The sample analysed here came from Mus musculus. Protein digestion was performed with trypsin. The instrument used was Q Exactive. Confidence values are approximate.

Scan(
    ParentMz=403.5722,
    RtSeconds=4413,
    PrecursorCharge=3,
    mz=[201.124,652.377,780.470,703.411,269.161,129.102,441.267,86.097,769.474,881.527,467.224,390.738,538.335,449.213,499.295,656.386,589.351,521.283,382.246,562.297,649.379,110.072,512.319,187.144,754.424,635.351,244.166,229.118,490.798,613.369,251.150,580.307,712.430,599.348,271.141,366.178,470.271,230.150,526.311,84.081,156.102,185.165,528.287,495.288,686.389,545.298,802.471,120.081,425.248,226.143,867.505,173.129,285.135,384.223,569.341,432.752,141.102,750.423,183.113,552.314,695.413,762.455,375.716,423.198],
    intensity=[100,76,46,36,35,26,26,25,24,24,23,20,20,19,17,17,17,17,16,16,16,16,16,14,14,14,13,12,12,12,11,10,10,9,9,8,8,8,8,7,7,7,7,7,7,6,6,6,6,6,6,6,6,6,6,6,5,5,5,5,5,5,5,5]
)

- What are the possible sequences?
  DIVTKNGVIHL 99%

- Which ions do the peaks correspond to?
  m/z 201.124: a2
m/z 652.377: y6
m/z 780.470: y7
m/z 269.161: y2
m/z 441.267: y8^2+
m/z 86.097: imm(L/I)
m/z 881.527: y8
m/z 390.738: y7^2+
m/z 538.335: y5
m/z 382.246: y3
m/z 110.072: imm(H)
m/z 635.351: y6-NH3
m/z 229.118: b2
m/z 490.798: y9^2+
m/z 251.150: y2-H2O
m/z 271.141: internal-NGV
m/z 230.150: internal-TK
m/z 84.081: imm(K-NH3)
m/z 384.223: internal-NGVI
m/z 432.752: y8-NH3^2+

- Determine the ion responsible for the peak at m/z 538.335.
  The signal at m/z 538.335 corresponds to y5, namely the last 5 residues (GVIHL), charge 1+.

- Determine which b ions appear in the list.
  b2.